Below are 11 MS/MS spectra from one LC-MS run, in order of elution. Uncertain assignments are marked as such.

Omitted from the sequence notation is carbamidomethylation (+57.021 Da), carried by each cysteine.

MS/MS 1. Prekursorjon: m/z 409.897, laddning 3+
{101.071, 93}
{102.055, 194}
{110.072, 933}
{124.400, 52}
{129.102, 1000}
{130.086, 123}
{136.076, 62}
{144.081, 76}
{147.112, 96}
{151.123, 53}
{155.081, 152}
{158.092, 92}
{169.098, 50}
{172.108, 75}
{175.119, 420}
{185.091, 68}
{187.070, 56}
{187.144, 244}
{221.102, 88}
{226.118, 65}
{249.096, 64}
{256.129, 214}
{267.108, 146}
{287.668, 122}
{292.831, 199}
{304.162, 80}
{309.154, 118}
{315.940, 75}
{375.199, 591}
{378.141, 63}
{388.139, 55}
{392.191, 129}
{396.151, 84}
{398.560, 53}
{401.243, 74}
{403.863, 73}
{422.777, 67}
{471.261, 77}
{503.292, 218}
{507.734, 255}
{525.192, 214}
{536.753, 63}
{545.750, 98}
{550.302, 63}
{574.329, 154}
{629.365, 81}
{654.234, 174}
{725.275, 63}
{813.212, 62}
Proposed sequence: not identified
A peptide near this m/z would explain some peaks: HEEEEAKAER, charge 3, m/z 409.86; its peaks: y1 175.12, b2 267.11, y2 304.16, y3 375.20, b3 396.15, y4 503.29, b4 525.19, y5 574.33, b5 654.23, b6 725.28

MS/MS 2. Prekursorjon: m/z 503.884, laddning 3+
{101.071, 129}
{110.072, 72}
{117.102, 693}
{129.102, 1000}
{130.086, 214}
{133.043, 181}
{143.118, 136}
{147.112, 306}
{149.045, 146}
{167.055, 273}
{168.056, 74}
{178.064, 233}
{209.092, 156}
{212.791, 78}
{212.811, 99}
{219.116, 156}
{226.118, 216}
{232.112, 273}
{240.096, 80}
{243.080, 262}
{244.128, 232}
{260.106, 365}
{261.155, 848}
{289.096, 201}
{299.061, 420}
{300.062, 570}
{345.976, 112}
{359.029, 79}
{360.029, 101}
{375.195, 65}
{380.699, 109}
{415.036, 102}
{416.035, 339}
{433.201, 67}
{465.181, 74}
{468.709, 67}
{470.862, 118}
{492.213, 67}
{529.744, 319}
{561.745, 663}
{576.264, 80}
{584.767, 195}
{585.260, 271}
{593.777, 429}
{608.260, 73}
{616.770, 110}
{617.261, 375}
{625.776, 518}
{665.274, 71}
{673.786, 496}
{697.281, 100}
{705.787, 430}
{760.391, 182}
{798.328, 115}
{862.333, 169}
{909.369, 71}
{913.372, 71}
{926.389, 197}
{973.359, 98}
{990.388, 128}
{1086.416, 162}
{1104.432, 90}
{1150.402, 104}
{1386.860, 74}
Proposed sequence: VCQGEREM(ox)AGDNK
ID confidence: 95%
Marked peaks:
101.07,imm Q
129.10,y1-H2O
130.09,y1-NH3
133.04,imm C(cam)
147.11,y1
232.11,a2
244.13,y2-NH3
260.11,b2
261.16,y2
433.20,y4
468.71,y8^2+
470.86,y12^3+
529.74,y10-CH4SO^2+
561.75,y10^2+
593.78,y11-CH4SO^2+
616.77,y11-H2O^2+
617.26,y11-NH3^2+
625.78,y11^2+
673.79,y12-CH4SO^2+
697.28,y12-NH3^2+
705.79,y12^2+

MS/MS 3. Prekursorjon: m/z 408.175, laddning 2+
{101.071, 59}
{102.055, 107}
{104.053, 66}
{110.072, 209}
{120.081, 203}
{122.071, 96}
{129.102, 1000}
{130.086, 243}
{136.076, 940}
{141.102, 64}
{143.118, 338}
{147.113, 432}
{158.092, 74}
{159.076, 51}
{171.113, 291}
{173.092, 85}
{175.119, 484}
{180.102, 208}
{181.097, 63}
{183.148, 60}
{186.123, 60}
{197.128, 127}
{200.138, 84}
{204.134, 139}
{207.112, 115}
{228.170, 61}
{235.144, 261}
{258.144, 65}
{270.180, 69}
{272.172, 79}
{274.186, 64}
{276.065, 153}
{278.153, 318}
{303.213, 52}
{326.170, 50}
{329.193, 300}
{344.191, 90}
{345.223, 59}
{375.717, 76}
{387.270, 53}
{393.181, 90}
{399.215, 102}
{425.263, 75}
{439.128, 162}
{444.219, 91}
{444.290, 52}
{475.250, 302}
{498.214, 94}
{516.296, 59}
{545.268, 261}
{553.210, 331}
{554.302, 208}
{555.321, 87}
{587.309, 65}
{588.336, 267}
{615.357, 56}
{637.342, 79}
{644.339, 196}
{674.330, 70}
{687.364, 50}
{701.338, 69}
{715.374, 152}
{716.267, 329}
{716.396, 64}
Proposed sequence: unidentified

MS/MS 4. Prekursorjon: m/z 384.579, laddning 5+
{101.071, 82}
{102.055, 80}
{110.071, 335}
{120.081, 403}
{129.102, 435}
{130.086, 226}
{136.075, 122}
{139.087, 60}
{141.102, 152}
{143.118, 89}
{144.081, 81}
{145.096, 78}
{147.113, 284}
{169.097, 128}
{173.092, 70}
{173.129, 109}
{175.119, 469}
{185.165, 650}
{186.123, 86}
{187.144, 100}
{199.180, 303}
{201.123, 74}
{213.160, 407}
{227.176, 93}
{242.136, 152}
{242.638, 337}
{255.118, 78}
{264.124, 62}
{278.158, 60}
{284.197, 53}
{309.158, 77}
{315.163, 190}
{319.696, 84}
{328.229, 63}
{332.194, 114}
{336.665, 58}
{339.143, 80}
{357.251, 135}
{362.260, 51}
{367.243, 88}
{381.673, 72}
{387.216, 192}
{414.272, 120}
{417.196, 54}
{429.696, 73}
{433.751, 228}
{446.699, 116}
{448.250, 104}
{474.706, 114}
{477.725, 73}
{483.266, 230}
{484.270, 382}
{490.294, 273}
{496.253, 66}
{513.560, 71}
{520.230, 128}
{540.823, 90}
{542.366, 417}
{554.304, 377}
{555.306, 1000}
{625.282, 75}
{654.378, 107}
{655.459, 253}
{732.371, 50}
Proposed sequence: no reliable match

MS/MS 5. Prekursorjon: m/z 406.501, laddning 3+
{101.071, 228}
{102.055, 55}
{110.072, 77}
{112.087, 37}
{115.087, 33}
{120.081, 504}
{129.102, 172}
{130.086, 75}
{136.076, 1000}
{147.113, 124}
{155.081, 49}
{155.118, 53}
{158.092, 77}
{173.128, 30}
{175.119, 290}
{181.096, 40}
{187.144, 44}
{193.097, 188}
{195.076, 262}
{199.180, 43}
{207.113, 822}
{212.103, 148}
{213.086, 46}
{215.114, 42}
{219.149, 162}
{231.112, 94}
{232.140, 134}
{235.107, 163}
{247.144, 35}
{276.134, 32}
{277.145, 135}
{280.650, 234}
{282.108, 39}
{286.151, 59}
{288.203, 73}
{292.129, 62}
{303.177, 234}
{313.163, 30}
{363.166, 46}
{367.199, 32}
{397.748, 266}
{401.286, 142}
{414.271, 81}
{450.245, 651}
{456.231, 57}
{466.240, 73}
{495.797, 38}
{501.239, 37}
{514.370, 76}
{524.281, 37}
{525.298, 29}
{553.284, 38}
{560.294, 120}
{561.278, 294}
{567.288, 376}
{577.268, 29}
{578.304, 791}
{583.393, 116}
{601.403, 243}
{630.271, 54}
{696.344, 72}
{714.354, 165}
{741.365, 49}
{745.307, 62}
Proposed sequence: no peptide assigned

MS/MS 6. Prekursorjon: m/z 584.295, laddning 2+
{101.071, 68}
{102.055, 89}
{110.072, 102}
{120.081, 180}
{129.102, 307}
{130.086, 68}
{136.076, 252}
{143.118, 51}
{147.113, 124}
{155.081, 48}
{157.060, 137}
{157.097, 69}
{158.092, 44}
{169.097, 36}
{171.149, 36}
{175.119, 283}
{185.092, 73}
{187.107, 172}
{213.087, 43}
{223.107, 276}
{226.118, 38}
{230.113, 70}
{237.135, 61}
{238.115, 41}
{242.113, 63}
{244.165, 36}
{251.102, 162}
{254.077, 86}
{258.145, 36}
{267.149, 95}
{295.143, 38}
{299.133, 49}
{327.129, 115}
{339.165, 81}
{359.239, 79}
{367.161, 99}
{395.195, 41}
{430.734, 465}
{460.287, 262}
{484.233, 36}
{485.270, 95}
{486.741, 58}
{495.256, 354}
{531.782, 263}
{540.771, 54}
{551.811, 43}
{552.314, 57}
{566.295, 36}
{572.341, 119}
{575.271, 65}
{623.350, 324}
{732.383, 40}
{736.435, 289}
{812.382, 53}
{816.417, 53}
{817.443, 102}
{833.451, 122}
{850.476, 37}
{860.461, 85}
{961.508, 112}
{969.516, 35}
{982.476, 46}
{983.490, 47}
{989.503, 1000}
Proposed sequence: unassigned

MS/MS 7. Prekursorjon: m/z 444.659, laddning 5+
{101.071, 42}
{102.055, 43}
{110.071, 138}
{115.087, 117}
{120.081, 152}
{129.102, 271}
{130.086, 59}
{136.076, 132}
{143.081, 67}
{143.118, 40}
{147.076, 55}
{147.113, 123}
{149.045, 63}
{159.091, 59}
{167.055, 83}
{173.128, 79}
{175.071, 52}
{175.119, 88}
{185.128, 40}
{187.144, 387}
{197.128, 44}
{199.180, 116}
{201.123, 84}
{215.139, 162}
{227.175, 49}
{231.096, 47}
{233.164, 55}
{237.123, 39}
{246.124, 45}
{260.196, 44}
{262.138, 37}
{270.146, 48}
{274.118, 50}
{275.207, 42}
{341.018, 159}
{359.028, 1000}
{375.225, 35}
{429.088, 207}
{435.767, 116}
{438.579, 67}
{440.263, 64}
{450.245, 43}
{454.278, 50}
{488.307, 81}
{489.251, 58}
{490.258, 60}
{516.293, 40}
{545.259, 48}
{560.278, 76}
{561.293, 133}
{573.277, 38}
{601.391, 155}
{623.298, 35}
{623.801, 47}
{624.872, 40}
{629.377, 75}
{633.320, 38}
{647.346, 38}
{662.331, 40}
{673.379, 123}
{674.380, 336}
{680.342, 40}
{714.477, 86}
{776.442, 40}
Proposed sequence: LIKEGETVTEVIHGEPVIKK
ID confidence: 65%
Marked peaks:
102.06,imm E
110.07,imm H
129.10,y1-H2O
130.09,y1-NH3
147.11,y1
199.18,a2
227.18,b2
275.21,y2
454.28,y8^2+
624.87,y11^2+

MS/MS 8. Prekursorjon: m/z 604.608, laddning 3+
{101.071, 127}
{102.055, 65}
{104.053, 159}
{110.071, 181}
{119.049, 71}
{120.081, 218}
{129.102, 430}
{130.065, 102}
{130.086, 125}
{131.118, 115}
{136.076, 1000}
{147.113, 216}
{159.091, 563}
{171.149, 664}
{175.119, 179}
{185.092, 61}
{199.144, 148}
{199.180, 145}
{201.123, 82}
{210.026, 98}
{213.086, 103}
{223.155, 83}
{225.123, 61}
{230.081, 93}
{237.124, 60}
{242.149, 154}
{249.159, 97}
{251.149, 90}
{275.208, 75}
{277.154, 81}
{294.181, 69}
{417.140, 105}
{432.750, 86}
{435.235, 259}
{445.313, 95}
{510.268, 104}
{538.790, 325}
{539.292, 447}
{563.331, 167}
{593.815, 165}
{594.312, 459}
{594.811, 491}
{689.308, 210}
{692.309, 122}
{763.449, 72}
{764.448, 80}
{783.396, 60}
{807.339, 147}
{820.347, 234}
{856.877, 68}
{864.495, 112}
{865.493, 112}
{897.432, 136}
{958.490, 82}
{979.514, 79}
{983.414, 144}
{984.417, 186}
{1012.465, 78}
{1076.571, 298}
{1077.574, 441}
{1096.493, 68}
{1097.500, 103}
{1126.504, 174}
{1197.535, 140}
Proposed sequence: unassigned

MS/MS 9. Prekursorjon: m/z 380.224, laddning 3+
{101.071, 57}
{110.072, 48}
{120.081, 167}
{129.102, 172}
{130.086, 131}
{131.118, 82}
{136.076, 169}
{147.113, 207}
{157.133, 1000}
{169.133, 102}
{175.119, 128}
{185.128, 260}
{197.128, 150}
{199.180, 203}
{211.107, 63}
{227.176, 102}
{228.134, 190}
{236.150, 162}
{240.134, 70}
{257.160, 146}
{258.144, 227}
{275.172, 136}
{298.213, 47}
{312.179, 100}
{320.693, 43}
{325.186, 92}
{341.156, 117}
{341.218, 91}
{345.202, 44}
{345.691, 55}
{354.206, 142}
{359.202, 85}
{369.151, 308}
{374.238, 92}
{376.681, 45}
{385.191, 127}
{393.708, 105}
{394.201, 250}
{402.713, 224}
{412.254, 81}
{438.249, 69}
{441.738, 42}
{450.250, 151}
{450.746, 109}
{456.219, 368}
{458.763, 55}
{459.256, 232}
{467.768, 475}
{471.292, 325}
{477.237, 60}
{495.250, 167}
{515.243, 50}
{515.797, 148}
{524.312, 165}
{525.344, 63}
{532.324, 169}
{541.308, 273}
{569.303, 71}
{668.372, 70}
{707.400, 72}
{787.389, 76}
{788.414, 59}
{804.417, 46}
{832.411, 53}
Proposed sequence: unidentified

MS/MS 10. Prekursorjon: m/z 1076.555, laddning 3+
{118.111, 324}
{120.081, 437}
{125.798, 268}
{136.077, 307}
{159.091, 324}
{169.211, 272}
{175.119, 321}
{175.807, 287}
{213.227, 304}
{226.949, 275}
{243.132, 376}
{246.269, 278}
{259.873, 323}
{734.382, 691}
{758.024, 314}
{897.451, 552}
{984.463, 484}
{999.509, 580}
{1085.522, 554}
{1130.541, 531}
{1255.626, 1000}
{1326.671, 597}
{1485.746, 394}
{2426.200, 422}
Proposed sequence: no reliable match

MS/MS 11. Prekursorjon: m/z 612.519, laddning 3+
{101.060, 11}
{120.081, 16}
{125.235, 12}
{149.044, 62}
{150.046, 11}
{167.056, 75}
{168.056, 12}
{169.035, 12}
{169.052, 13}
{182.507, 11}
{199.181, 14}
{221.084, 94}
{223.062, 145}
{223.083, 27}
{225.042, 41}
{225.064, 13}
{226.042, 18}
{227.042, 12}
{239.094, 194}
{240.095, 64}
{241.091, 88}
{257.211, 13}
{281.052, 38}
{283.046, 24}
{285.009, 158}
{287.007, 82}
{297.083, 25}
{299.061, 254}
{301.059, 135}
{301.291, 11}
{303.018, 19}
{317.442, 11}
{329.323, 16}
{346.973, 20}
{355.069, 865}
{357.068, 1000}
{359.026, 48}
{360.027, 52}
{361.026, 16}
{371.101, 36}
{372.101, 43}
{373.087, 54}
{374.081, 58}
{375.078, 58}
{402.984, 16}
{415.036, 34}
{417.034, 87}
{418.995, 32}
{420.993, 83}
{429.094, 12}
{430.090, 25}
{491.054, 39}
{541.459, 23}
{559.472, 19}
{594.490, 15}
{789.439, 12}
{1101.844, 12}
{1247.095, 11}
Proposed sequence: not identified

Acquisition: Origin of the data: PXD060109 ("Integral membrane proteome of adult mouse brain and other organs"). The biological material was derived from Mus musculus. The sample: genotype: wild type; material: lung; extract: integral membrane fraction (carbonate-extracted); time: adult. The digestion used trypsin.